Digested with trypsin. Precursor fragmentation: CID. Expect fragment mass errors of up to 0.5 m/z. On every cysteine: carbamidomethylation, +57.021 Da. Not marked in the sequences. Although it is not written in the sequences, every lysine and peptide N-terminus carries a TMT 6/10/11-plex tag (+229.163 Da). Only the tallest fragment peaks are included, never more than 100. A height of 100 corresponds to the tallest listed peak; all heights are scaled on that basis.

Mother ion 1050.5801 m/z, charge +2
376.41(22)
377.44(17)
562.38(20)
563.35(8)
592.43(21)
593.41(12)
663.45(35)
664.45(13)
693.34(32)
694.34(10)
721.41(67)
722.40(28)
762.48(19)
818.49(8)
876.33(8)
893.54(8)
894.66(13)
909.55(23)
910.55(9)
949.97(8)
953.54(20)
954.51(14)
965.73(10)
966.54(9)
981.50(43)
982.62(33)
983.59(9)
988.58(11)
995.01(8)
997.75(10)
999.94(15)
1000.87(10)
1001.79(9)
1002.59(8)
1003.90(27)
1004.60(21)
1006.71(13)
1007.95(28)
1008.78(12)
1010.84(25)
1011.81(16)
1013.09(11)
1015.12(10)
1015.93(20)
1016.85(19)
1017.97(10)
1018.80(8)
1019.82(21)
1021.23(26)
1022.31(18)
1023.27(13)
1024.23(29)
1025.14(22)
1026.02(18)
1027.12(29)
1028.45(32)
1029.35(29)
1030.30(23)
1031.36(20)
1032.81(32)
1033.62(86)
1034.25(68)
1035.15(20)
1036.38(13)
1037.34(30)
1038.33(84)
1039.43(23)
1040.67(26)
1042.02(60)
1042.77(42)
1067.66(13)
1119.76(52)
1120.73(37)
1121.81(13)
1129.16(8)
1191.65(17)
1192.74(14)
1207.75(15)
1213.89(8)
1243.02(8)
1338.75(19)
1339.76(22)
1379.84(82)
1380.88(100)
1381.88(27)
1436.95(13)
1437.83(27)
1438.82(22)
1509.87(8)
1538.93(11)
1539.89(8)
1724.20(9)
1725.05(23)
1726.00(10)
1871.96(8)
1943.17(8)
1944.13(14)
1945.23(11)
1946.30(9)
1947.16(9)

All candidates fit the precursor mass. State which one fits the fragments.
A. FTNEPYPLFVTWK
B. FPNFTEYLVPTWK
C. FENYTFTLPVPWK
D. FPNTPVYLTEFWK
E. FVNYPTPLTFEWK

Option A. Match counts for b and y ions: 19 for A, 9 for B, 7 for C, 6 for D and 6 for E.

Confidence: 0.99
Fragment ions:
y9+	1379.84
b4+	721.41
precursor-H2O++	1042.02
y7+	1119.76
b6+	981.50
y7+ iso1	1120.73
y3+	663.45
b6+ iso1	982.62
a4+	693.34
b4+ iso1	722.40
b10+	1437.83
y5+	909.55
b12+	1725.05
y1+	376.41
b10+ iso1	1438.82
b3+	592.43
y2+	562.38
a6+	953.54
b9+	1338.75
y4+	762.48
b8+	1191.65
b8+ iso1	1192.74
y3+ iso1	664.45
b11+	1538.93
b12+ iso1	1726.00
y5+ iso1	910.55
b5+	818.49
b11+ iso1	1539.89
y2+ iso1	563.35